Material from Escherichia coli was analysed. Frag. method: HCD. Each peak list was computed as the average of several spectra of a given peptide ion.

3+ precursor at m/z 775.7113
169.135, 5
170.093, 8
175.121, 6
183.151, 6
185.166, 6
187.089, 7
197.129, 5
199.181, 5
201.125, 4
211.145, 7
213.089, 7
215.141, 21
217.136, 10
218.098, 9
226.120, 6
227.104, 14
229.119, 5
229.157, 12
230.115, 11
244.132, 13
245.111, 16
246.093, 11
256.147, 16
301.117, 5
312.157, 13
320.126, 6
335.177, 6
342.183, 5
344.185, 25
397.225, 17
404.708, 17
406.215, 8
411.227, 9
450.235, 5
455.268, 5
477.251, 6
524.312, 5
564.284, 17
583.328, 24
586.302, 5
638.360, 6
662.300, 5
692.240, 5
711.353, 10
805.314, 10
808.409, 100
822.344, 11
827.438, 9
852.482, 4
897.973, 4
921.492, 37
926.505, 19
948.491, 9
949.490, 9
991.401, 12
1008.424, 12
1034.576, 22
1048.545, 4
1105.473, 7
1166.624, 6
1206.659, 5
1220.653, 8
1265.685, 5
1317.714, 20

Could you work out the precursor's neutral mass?
Subtract 1.00728 from the m/z and multiply the result by 3: 2324.112 Da.

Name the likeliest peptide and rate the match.
NMNGE(+14.02)YVWPWILPFSAAGMK
How sure: high, 99%
Also possible: none

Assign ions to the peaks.
y3 at 335.177, y4 at 406.215, y5 at 477.251, y6 at 564.284, y7 at 711.353, y8 at 808.409, y8(2+) at 404.708, y9 at 921.492, y10 at 1034.576, y11 at 1220.653, y12 at 1317.714, b2 at 246.093, b7 at 822.344, b8 at 1008.424, b9 at 1105.473, b7-NH3 at 805.314, b8-NH3 at 991.401, a2 at 218.098, int LP-CO at 183.151, int LP at 211.145, int SAA at 230.115, int PWI at 397.225

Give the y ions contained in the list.
y3, y4, y5, y6, y7, y8, y9, y10, y11 and y12.

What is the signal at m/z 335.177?
m/z 335.177 is y3: the last 3 residues (GMK), charge 1+.

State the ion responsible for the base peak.
The ion y8 gives the peak at m/z 808.409; it corresponds to the last 8 residues (PFSAAGMK), charge 1+.

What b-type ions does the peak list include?
b2, b7, b8 and b9.